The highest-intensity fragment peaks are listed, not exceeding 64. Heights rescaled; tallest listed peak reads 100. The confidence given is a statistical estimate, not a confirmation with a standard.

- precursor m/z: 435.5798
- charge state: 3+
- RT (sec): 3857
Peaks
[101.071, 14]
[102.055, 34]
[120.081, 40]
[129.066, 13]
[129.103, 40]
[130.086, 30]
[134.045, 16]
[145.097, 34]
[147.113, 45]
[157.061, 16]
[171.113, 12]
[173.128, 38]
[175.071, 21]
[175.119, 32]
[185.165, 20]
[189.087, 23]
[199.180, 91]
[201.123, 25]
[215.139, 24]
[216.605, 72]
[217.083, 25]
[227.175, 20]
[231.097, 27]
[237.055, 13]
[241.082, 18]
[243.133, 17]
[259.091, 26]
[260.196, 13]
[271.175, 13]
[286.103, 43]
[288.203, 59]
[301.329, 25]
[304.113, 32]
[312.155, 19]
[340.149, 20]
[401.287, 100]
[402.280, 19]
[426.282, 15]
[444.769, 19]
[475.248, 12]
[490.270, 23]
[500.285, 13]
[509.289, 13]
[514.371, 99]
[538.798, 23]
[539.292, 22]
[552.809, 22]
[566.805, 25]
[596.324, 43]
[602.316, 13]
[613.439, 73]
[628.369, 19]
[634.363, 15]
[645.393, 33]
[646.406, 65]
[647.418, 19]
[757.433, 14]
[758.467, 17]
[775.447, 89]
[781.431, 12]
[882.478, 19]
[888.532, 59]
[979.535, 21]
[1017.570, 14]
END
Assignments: y1+ +K 147.113, y3+ +RV 402.280, y5+ +ML 646.406, y6+ +E 775.447, y7+ +L 888.532, y7++ 444.769, y8+ +E 1017.570, y8++ 509.289, y9++ +S 552.809, y10++ +S 596.324, b2+ +IS 201.123, y1-H2O+ 129.103, y1-NH3+ 130.086, y6-H2O+ 757.433, y8-H2O++ 500.285, a2+ 173.128, SSE-H2O internal 286.103, SSE internal 304.113, immonium E 102.055
Best candidate: ISSELEMLRVK (99%)
Molecular formula: C56H101N15O18S
Theoretical neutral mass: 1303.7170 Da
Error: +0.5 ppm
Intensity explained: 34%
Bonds covered: 8 of 10
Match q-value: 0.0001
Protein match: Leucine zipper protein 1 (Luzp1, Q8R4U7)
Protein positions: 151-161

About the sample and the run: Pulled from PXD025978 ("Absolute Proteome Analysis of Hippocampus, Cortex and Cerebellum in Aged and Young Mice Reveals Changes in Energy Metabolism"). Source species: Mus musculus. Sample details: strain: C57BL/10J; extract: SDS lysate, MED FASP LysC and trypsin digest. Proteolysis was carried out with trypsin. The mass spectrometer used was Q Exactive HF, with HCD as the fragmentation method.